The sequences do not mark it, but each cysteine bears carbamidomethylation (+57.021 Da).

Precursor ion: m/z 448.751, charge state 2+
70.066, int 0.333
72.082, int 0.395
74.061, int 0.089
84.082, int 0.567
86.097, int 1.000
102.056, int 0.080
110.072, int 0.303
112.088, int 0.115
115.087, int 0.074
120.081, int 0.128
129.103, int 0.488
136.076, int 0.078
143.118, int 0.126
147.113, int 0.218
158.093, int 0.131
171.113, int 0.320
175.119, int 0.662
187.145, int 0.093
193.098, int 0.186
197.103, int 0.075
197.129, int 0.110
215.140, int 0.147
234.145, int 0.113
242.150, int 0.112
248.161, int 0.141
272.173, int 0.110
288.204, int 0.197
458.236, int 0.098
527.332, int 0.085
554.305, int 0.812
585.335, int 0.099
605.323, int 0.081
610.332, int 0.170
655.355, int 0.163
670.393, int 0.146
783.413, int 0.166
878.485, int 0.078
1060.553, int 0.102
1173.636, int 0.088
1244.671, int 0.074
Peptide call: LGATPANPR [99%]
Modifications: none; Molecular formula: C38H65N13O12; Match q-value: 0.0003; Species: Streptomyces rimosus; Order not fixed by the main ion series: P5-N7
Fragment annotation: imm(P) 70.066; imm(T) 74.061; imm(L/I) 86.097; imm(R-NH3) 112.088; a2 143.118; y1-NH3 158.093; b2 171.113; y1 175.119; b3 242.150; y2 272.173; y5 554.305; y6 655.355; y8 783.413

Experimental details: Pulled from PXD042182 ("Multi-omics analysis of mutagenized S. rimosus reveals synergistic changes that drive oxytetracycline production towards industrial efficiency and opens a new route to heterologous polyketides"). Derived from Streptomyces rimosus subsp. rimosus. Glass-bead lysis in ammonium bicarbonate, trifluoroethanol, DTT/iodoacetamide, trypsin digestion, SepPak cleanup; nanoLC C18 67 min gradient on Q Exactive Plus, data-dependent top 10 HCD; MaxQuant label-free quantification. Sample conditions: material: cells. Digestion of the proteins employed trypsin. Peaks come from MaxQuant's processed lists, in which most multiply charged fragments are given as 1+.